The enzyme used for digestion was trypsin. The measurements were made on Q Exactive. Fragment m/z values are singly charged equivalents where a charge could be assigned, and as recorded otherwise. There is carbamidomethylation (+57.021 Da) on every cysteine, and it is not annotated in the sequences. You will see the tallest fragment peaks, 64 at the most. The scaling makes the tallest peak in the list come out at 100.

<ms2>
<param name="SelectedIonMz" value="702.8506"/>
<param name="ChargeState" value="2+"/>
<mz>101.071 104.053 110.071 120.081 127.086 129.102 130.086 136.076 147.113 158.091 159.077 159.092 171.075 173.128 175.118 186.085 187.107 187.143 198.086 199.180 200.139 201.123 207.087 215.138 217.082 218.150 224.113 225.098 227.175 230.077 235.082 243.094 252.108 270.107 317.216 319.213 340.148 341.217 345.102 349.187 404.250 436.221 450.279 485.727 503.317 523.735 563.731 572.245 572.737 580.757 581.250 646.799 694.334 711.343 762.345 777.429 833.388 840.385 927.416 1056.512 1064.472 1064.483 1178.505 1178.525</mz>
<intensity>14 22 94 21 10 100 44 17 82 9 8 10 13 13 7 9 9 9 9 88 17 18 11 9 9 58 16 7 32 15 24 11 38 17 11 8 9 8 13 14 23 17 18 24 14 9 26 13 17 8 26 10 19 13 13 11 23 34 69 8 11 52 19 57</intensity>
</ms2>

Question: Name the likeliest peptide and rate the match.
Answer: IINHSEFQSMAK
Certainty: almost certain, 99%

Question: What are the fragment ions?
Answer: 129.102 y1-H2O+, 110.071 Imm-H, 199.180 a2+, 147.113 y1+, 927.416 y8+, 218.150 y2+, 1178.525 y10+, 1064.483 y9+, 130.086 y1-NH3+, 252.108 int NH, 840.385 y7+, 227.175 b2+, 581.250 y10-NH3++, 104.053 Imm-M, 120.081 Imm-F, 694.334 p-NH3++, 201.123 y2-NH3+, 200.139 y2-H2O+, 436.221 y4+, 224.113 int NH-CO, 349.187 y3+, 101.071 Imm-Q, 711.343 y6+, 207.087 int HS-H2O, 523.735 y9-H2O++, 217.082 int SE, 341.217 b3+, 1056.512 b9+, 580.757 y10-H2O++, 225.098 int HS

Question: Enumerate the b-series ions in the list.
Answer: b2, b3 and b9.

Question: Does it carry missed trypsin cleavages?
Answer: Zero missed sites.